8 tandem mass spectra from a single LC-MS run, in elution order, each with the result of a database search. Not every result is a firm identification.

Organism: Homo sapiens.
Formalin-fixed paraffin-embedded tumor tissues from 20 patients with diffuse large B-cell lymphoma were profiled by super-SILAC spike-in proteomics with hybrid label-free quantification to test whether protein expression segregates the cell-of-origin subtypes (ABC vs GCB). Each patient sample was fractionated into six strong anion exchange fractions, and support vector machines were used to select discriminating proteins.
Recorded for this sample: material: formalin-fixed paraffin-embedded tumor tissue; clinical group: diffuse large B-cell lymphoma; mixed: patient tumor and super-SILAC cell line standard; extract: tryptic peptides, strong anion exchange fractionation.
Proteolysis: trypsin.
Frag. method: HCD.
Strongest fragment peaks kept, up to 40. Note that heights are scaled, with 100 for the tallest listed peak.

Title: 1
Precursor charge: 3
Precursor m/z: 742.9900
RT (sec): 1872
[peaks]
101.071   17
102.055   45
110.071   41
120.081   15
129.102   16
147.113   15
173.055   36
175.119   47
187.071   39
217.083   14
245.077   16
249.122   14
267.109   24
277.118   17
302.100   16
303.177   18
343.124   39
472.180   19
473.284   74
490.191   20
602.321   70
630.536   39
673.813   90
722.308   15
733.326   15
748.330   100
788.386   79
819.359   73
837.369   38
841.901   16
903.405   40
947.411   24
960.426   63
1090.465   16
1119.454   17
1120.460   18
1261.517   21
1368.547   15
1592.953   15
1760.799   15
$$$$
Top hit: EPTTHAEAQGDEGDGEEGLQR with an M+1 precursor - 0.90
Share of listed intensity explained: 67%
Protein match: Protein AHNAK2 (AHNAK2, Q8IVF2)
Fragment matches:
748.330: b7-H2O
788.386: y7
473.284: y4
819.359: b8-H2O
602.321: y5
960.426: y9
175.119: y1
102.055: a1
110.071: imm H
903.405: y8
187.071: internal EG
837.369: b8
173.055: internal GD
947.411: b9-H2O
1261.517: y12
303.177: y2
1120.460: b11-NH3
101.071: imm Q
1119.454: b11-H2O
245.077: internal DE
722.308: y14-NH3(2+)

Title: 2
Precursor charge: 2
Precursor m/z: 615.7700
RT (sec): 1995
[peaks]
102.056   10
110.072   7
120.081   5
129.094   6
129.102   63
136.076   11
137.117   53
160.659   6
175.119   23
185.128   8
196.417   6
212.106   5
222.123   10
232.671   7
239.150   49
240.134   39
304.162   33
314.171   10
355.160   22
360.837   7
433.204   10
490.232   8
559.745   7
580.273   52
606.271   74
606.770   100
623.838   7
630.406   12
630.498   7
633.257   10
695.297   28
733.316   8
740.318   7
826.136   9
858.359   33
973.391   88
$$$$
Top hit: Q(deam)KDYDFEER - 0.95
Share of listed intensity explained: 43%
Protein match: Zinc finger matrin-type protein 2 (ZMAT2, Q96NC0)
Fragment matches:
973.391: y7
580.273: y4
240.134: b2-H2O
304.162: y2
858.359: y6
695.297: y5
175.119: y1
355.160: b3-H2O
136.076: imm Y
433.204: y3
102.056: a1
633.257: b5-H2O
120.081: imm F

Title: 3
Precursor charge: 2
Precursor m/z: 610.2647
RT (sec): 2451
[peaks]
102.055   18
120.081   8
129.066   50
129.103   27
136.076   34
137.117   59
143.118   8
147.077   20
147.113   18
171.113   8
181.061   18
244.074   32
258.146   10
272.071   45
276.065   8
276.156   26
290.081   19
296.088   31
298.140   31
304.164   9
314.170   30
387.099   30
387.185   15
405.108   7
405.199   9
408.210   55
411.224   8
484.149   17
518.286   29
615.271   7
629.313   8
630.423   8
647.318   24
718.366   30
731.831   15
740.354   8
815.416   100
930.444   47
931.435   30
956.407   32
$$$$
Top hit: EC(cam)DPAELEEK - 0.99
Share of listed intensity explained: 59%
Protein match: Mediator of DNA damage checkpoint protein 1 (MDC1, Q14676)
Fragment matches:
815.416: y7
408.210: y7(2+)
930.444: y8
272.071: b2-H2O
298.140: internal PAE
387.099: b3-H2O
718.366: y6
314.170: internal AEL
518.286: y4
129.103: y1-H2O
276.156: y2
290.081: b2
147.113: y1
102.055: a1
484.149: b4-H2O
387.185: y3-H2O
258.146: y2-H2O
405.199: y3
411.224: internal PAEL
276.065: internal C(cam)D
629.313: y5-H2O
405.108: b3

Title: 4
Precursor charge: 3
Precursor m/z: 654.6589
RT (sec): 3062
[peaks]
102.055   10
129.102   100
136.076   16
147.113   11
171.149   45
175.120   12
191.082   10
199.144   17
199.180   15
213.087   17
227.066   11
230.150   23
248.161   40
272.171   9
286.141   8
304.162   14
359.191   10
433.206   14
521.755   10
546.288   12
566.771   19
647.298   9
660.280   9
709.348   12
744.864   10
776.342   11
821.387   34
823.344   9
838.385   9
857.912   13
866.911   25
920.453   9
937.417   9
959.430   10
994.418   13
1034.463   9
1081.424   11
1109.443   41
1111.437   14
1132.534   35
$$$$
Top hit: TKEDVKEPDVSEELDTK - 0.99
Share of listed intensity explained: 47%
Protein match: Protein mono-ADP-ribosyltransferase PARP14 (PARP14, Q460N5)
Fragment matches:
129.102: y1-H2O
248.161: y2
1132.534: y10
821.387: y7
866.911: y15(2+)
230.150: b2
566.771: y10(2+)
857.912: b15(2+)
147.113: y1
102.055: imm E
521.755: b9(2+)
359.191: b3
920.453: y8

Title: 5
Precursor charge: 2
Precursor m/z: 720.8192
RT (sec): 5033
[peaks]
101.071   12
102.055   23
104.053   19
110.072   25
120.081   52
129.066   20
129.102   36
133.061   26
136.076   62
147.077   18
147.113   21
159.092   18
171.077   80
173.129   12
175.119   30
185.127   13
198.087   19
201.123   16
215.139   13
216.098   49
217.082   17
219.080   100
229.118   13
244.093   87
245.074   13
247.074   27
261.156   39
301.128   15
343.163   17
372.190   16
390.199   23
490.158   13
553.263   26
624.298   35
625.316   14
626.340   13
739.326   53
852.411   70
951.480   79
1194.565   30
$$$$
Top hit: DMN(deam)QVLDAYENK - 0.75 or DMNQ(deam)VLDAYENK - 0.25
Localization is not certain.
Protein match: Tryptophan--tRNA ligase, cytoplasmic (WARS1, P23381)
Fragment matches (first sequence):
219.080: a2
244.093: internal N(deam)Q
951.480: y8
852.411: y7
136.076: imm Y
739.326: y6
216.098: internal N(deam)Q-CO
261.156: y2
129.102: y1-H2O
624.298: y5
1194.565: y10
247.074: b2
553.263: y4
102.055: imm E
390.199: y3
147.113: y1
104.053: imm M
343.163: internal N(deam)QV
372.190: y3-H2O
201.123: internal LD-CO
490.158: b4
229.118: internal LD
101.071: imm Q

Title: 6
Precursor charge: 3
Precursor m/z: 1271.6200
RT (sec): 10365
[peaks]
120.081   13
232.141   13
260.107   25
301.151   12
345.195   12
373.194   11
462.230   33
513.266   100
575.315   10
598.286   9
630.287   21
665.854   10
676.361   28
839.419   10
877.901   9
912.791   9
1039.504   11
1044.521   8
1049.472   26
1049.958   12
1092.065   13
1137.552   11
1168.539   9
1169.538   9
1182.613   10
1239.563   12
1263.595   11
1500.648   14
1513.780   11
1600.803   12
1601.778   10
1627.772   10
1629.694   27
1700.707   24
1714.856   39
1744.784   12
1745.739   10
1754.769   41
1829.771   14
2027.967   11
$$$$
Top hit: AMASINERPVIFALSNPTAQAEC(cam)TAEEAYTLTEGR with an M+1 precursor - 0.90
Share of listed intensity explained: 37%
Protein match: NAD-dependent malic enzyme, mitochondrial (ME2, P23368)
Fragment matches:
462.230: y4
676.361: y6
1629.694: y14
1049.472: y19(2+)
1500.648: y13
1092.065: b21(2+)
120.081: imm F
232.141: y2
301.151: internal TAQ
1239.563: y11
1039.504: y9
1182.613: b11
575.315: y5
839.419: y7
1169.538: y10 13C
598.286: internal PTAQAE
1168.539: y10

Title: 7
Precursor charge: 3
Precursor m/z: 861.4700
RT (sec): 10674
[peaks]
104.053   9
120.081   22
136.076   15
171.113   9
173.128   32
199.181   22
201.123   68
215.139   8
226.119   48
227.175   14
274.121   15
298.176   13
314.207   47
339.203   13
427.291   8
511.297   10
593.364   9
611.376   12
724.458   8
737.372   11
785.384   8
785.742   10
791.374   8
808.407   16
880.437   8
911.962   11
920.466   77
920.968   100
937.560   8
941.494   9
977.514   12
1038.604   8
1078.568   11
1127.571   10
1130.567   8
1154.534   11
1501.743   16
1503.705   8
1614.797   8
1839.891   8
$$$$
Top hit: SLLLTTIPQIGSTEWSETLHNLK with an M+1 precursor - 0.90
Share of listed intensity explained: 72%
Protein match: S-methyl-5'-thioadenosine phosphorylase (MTAP, Q13126)
Fragment matches:
920.968: y16(2+) 13C
920.466: y16(2+)
201.123: b2
226.119: internal PQ
314.207: b3
173.128: a2
199.181: internal LL-CO
1501.743: y13
227.175: internal LL
339.203: internal IPQ
611.376: b6-H2O
911.962: y16-NH3(2+)
511.297: y4
1127.571: y9
171.113: internal IG
941.494: y8
1614.797: y14
724.458: b7-H2O
1839.891: y16
215.139: internal LT
427.291: b4

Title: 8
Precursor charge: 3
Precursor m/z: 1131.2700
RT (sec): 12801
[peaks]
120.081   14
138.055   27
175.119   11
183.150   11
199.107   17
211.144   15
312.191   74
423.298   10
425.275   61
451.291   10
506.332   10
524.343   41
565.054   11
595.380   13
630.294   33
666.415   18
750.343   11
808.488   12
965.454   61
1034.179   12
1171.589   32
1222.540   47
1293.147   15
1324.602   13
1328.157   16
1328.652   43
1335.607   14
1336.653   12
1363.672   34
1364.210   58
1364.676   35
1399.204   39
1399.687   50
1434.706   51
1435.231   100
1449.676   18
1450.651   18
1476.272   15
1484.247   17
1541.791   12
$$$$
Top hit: TPLLVAAAANQPLIVEDLLNLGAEPNAADHQGR - 0.90
Share of listed intensity explained: 59%
Protein match: NF-kappa-B inhibitor delta (NFKBID, Q8NI38)
Fragment matches:
312.191: b3
965.454: y9
425.275: b4
1434.706: y28(2+)
1222.540: y12
1328.652: y25(2+) 13C
524.343: b5
1399.204: y27(2+)
1363.672: y26(2+)
1171.589: y22(2+)
666.415: b7
1449.676: y14
1484.247: y29(2+)
199.107: b2
1328.157: y25(2+)
211.144: internal PL
1335.607: y13
595.380: b6
808.488: b9
175.119: y1
183.150: internal PL-CO
506.332: b5-H2O